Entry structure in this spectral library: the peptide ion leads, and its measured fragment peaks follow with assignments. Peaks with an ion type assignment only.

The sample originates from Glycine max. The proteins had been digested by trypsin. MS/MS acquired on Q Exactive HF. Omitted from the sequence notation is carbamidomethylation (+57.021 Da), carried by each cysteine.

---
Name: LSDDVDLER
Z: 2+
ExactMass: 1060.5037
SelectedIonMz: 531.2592
peakList:
  84.045: 2  # Imm-E-H2O
  86.097: 100  # Imm-L/I
  88.040: 2  # Imm-D
  102.055: 2  # Imm-E
  112.087: 1  # Imm-R-NH3
  158.092: 2  # y1-NH3
  173.128: 21  # a2
  175.071: 2  # internal SD-CO
  175.119: 14  # y1
  183.113: 3  # b2-H2O
  201.123: 10  # b2
  203.066: 2  # internal SD
  215.138: 2  # internal LE-CO
  229.119: 1  # internal DL
  231.061: 2  # internal DD
  243.134: 2  # internal LE
  287.135: 2  # y2-NH3
  298.140: 2  # b3-H2O
  304.161: 2  # y2
  318.092: 5  # internal SDD
  330.131: 2  # internal DDV
  400.220: 1  # y3-NH3
  417.246: 12  # y3
  431.178: 1  # b4
  445.155: 1  # internal DDVD
  631.340: 12  # y5
  746.367: 11  # y6
  861.392: 14  # y7
  930.411: 2  # y8-H2O
  948.425: 18  # y8
Conf.: confident, 99%

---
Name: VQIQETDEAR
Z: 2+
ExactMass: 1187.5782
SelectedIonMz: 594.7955
peakList:
  84.045: 18  # Imm-E-H2O
  86.097: 33  # Imm-L/I
  101.071: 9  # Imm-Q
  102.055: 18  # Imm-E
  175.118: 30  # y1
  200.139: 4  # a2
  211.107: 32  # b2-NH3
  214.155: 5  # internal QI-CO
  228.134: 100  # b2
  242.150: 5  # internal QI
  246.156: 31  # y2
  341.219: 8  # b3
  375.199: 20  # y3
  490.226: 5  # y4
  536.253: 10  # y9-H2O 2+
  591.272: 15  # y5
  720.315: 30  # y6
  831.341: 16  # y7-NH3
  848.373: 44  # y7
  961.457: 73  # y8
  1072.486: 9  # y9-NH3
Conf.: confident, 99%

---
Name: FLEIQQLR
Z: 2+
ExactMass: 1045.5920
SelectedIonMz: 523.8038
peakList:
  84.045: 3  # Imm-E-H2O
  86.097: 58  # Imm-L/I
  101.071: 4  # Imm-Q
  102.055: 2  # Imm-E
  120.081: 100  # Imm-F
  158.092: 2  # y1-NH3
  175.119: 14  # y1
  215.139: 8  # internal LE-CO
  233.165: 64  # a2
  242.150: 3  # internal IQ
  243.133: 5  # internal LE
  257.125: 3  # internal QQ
  261.160: 20  # b2
  271.176: 1  # y2-NH3
  288.203: 4  # y2
  390.201: 6  # b3
  399.235: 2  # y3-NH3
  416.262: 8  # y3
  526.309: 2  # y4-H2O
  527.293: 3  # y4-NH3
  544.320: 17  # y4
  657.404: 26  # y5
  768.436: 6  # y6-H2O
  769.423: 3  # y6-NH3
  786.445: 49  # y6
  899.531: 7  # y7
Conf.: confident, 99%

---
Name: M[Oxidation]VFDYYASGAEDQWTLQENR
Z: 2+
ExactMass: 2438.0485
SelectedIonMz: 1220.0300
peakList:
  175.118: 13  # y1
  219.117: 81  # a2
  247.111: 53  # b2
  289.160: 24  # y2
  394.181: 20  # b3
  509.209: 60  # b4
  546.262: 48  # y4
  659.345: 18  # y5
  760.391: 50  # y6
  946.472: 19  # y7
  1057.495: 20  # y8-NH3
  1074.544: 54  # y8
  1189.560: 24  # y9
  1389.648: 19  # y11
  1446.660: 57  # y12
  1533.681: 72  # y13
  1604.714: 100  # y14
  1767.793: 73  # y15
Conf.: confident, 99%